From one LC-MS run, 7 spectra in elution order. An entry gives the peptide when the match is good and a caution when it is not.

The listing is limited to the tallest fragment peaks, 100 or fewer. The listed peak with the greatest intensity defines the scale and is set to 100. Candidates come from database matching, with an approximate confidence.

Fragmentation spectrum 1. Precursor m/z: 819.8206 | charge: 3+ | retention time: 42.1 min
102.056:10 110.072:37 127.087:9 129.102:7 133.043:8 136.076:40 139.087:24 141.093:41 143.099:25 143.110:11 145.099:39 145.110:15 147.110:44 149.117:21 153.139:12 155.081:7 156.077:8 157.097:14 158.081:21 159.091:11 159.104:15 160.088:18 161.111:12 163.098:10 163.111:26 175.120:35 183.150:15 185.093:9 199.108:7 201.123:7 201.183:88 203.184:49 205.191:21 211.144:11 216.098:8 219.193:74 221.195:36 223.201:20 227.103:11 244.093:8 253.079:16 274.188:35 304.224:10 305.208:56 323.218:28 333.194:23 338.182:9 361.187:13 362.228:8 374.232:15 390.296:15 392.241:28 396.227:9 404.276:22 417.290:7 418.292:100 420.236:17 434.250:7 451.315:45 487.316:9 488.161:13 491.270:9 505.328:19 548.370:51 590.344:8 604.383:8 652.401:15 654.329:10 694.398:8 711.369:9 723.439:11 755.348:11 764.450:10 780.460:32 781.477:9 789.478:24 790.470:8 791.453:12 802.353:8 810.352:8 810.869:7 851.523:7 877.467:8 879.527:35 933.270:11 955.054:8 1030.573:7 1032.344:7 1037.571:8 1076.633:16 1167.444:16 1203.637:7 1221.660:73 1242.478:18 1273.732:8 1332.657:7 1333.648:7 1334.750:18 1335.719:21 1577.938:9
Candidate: (itraq8)-SIFAGVPSLGENK(itraq8)PK(itraq8) at M+1 [85%]
Protein match: Surfeit locus protein 4-like (C7M84_008002, A0A423TAR3) | Precursor neutral mass: 2456.440 Da (M+1 peak) | Stretches of unproven order: P7-K13
Peak labels: E immonium at 102.056; b1 at 392.241; y1 at 451.315; b2-18 at 487.316; b2 at 505.328; y2 at 548.370; b3 at 652.401; b4 at 723.439; b5 at 780.460; y9(2+) at 789.478; b6 at 879.527; b13(2+) at 955.054; y9 at 1577.938

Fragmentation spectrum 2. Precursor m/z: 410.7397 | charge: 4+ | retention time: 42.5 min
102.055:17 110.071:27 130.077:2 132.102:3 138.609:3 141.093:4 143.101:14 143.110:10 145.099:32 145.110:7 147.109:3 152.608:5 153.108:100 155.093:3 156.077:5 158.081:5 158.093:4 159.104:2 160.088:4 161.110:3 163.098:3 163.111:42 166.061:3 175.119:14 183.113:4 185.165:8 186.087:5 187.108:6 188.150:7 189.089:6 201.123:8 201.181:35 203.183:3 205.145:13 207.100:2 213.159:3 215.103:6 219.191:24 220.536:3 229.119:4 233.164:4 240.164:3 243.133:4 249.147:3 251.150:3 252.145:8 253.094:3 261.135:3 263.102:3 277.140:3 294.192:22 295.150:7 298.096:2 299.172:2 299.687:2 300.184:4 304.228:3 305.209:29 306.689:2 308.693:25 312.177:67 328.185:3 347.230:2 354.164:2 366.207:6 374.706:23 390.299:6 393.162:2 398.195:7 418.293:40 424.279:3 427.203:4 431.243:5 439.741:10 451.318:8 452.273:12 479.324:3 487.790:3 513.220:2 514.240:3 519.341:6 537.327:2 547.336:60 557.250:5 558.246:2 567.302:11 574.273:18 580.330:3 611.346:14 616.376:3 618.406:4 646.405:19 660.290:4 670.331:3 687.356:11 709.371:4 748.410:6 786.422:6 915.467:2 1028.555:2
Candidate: (itraq8)-FDVLIHC(cam)K(itraq8) [45%] or (itraq8)-FDVLLHC(cam)K(itraq8) [45%]
The I/L forms fit the peaks equally well.
Precursor neutral mass: 1638.930 Da
Peak labels, assuming the first: H immonium at 110.071; tag ion at 305.209; y3(2+) at 374.706; a1 at 424.279; y4(2+) at 431.243; y1 at 451.318; b1 at 452.273; y5(2+) at 487.790; y6(2+) at 537.327; b2 at 567.302; y2 at 611.346; y3 at 748.410

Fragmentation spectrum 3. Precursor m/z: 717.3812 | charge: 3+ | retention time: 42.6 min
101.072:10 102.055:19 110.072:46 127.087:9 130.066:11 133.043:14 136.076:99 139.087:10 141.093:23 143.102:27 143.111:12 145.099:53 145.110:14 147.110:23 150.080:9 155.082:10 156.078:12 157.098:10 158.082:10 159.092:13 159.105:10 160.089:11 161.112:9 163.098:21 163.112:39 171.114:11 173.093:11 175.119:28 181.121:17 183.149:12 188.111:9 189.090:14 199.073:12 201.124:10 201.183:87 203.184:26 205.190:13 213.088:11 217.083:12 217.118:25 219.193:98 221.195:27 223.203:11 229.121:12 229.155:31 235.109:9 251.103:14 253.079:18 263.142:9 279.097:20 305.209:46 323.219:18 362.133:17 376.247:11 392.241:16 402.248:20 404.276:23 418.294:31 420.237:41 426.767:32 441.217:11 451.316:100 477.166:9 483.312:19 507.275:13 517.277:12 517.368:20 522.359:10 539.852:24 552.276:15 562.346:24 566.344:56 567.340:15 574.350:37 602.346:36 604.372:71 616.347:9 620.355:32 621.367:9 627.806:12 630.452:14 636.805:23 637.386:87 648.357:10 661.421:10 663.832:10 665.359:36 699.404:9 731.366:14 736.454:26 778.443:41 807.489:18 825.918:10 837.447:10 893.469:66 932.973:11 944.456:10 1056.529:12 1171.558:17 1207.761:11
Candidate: (itraq8)-SC(cam)LLDYDTAAVADK(itraq8) [99%]
Protein match: Splicing factor 3B subunit 3 (C7M84_002322, A0A3R7PPX7) | Precursor neutral mass: 2149.122 Da | Stretches of unproven order: T8-A9
Peak labels: C(cam) immonium at 133.043; Y immonium at 136.076; b1 at 392.241; y1 at 451.316; b2 at 552.276; y2 at 566.344; y3-17 at 620.355; y3 at 637.386; b3 at 665.359; y4 at 736.454; b4 at 778.443; y5 at 807.489; b5 at 893.469; b6 at 1056.529; b7 at 1171.558

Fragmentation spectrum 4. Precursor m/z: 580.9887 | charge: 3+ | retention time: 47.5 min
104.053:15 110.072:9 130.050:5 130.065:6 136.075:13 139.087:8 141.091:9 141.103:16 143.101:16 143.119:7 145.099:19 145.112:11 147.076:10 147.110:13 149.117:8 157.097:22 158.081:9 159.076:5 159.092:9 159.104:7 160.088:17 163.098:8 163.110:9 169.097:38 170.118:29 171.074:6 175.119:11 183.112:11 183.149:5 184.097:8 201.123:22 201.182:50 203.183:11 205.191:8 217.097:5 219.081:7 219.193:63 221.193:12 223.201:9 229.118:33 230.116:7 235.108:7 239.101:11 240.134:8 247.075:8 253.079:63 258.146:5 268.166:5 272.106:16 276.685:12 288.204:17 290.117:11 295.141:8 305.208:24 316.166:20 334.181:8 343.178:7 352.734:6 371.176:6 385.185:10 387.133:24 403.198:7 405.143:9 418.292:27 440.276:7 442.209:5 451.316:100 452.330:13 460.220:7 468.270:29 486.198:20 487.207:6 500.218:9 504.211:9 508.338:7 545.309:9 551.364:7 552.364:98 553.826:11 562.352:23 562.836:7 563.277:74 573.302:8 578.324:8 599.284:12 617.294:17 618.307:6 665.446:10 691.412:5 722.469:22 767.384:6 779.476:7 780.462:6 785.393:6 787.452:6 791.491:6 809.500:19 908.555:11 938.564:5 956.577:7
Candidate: IDMGTVPAFSGLTK(itraq8) [99%]
Protein match: 4F2 cell-surface antigen heavy chain (C7M84_018064, A0A3R7PZ26) | Precursor neutral mass: 1739.944 Da | Stretches of unproven order: I1-D2, G4-V6, P7-A8
Peak labels: M immonium at 104.053; a2 at 201.123; b2 at 229.118; int GTV-18 at 240.134; int GTV at 258.146; int VPA at 268.166; int MGT-18 at 272.106; y2(2+) at 276.685; int MGT at 290.117; int PAF at 316.166; y4-18(2+) at 352.734; int PAFS at 403.198; int DMGT at 405.143; y1 at 451.316; int PAFSG at 460.220; b5-18 at 500.218; y2 at 552.364; y8-18(2+) at 553.826; y8(2+) at 562.836; int PAFSGL at 573.302; b6-18 at 599.284; b6 at 617.294; y3 at 665.446; y11(2+) at 691.412; y4 at 722.469; b8-18 at 767.384; b8 at 785.393; y5-18 at 791.491; y5 at 809.500; y6-18 at 938.564; y6 at 956.577

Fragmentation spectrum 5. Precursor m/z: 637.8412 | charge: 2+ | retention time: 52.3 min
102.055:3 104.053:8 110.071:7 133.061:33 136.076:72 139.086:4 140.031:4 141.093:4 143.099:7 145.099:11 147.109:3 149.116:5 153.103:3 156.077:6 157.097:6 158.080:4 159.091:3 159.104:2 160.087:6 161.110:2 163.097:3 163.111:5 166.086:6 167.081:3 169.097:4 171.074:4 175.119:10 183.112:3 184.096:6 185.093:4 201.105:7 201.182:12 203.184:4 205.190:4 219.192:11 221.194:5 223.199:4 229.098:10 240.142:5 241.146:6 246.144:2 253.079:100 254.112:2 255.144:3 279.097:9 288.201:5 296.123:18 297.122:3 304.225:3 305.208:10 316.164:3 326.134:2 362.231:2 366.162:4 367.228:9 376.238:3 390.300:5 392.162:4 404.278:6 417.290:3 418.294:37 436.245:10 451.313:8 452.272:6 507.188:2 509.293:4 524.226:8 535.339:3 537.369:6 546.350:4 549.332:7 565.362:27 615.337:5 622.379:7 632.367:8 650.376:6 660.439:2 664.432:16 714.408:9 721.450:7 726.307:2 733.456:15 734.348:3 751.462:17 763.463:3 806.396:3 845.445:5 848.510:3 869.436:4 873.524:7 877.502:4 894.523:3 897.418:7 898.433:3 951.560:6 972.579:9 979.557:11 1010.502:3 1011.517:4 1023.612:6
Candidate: (itraq8)-LFVSPMYN [99%]
Protein match: chitin synthase (C7M84_016262, A0A423SNI8) | Precursor neutral mass: 1273.668 Da | Stretches of unproven order: none
Peak labels: M immonium at 104.053; y1 at 133.061; Y immonium at 136.076; y2-17 at 279.097; y2 at 296.123; a1 at 390.300; int PMY at 392.162; b1 at 418.294; y4-17 at 507.188; a2 at 537.369; b2 at 565.362; b3 at 664.432; b4-18 at 733.456; b4 at 751.462; b5 at 848.510; a6 at 951.560; b6 at 979.557

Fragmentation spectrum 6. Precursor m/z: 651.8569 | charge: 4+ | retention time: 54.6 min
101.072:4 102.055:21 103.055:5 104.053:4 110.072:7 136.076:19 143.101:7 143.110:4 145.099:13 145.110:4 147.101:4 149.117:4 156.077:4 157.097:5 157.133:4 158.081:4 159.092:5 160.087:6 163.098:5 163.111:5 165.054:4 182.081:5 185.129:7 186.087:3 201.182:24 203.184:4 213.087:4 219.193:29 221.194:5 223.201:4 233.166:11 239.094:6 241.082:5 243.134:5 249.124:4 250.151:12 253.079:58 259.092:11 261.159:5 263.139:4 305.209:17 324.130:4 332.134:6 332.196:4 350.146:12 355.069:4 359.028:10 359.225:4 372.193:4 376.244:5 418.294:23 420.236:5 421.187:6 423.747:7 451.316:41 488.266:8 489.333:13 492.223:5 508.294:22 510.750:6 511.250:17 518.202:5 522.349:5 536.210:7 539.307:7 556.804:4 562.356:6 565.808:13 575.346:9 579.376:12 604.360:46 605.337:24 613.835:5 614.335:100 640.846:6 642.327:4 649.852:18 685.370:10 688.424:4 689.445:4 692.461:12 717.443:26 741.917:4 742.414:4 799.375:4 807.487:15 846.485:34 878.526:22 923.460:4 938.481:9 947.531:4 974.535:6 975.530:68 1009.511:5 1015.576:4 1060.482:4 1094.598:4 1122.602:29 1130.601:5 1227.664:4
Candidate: (itraq8)-LADLEEFIAAPN(deam)HADIQK(itraq8) [99%]
Precursor neutral mass: 2603.398 Da | Stretches of unproven order: none
Peak labels: Q immonium at 101.072; E immonium at 102.055; H immonium at 110.072; int IA-28 at 157.133; int IA at 185.129; int PN(deam) at 213.087; int FI-28 at 233.166; int EE-18 at 241.082; int LE at 243.134; int EE at 259.092; int FI at 261.159; int N(deam)HA at 324.130; int FIA at 332.196; int PN(deam)H at 350.146; b1 at 418.294; y1 at 451.316; b2 at 489.333; y6(2+) at 508.294; int PN(deam)HAD at 536.210; y7-18(2+) at 556.804; y7(2+) at 565.808; y2 at 579.376; b3 at 604.360; y8(2+) at 614.335; y9-18(2+) at 640.846; y9(2+) at 649.852; y10(2+) at 685.370; a4 at 689.445; y3 at 692.461; b4 at 717.443; y11(2+) at 741.917; y11(2+)+i at 742.414; y4 at 807.487; b5 at 846.485; y5 at 878.526; a6 at 947.531; b6 at 975.530; y6 at 1015.576; a7 at 1094.598; b7 at 1122.602; y7 at 1130.601; y8 at 1227.664

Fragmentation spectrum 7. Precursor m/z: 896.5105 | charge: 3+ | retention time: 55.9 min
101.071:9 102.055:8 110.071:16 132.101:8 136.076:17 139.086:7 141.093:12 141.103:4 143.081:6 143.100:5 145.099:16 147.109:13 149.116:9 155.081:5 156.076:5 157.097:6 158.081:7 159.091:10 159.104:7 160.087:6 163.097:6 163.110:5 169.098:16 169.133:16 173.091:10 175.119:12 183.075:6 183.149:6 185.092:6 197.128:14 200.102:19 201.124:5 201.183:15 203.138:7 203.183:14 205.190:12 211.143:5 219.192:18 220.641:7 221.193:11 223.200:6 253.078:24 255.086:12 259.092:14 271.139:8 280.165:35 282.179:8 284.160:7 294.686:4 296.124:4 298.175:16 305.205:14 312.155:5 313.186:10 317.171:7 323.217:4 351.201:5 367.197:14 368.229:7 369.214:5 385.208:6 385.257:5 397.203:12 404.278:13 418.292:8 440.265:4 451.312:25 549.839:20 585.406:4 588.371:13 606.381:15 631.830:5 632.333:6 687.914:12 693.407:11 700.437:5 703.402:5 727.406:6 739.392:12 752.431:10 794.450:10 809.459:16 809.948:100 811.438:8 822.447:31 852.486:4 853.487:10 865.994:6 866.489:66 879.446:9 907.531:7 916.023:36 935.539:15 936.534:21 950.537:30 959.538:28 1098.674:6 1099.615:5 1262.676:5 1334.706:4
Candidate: (itraq8)-VK(itraq8)FDIYEDLVSPVTAAQAL [99%]
Precursor neutral mass: 2686.510 Da | Stretches of unproven order: K2-D4, P12-Q17
Peak labels: Q immonium at 101.071; E immonium at 102.055; y1 at 132.101; Y immonium at 136.076; y2 at 203.138; int AAQ at 271.139; int PVT-18 at 280.165; int VSP at 284.160; int PVT at 298.175; y3-18 at 313.186; int PVTA at 369.214; y4-17 at 385.208; b1 at 404.278; b4(2+) at 549.839; b5(2+) at 606.381; b6(2+) at 687.914; b7(2+) at 752.431; b8(2+) at 809.948; b9(2+) at 866.489; b10(2+) at 916.023; b11-18(2+) at 950.537; b11(2+) at 959.538; b4 at 1098.674; b14-17(2+) at 1099.615

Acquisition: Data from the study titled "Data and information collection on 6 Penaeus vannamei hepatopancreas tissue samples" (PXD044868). The analysed material came from Penaeus vannamei. Conditions of this sample: material: hepatopancreas; treatment: white spot syndrome virus infection; time: 12 h post infection. Digestion enzyme: trypsin. Acquisition instrument: Q Exactive HF.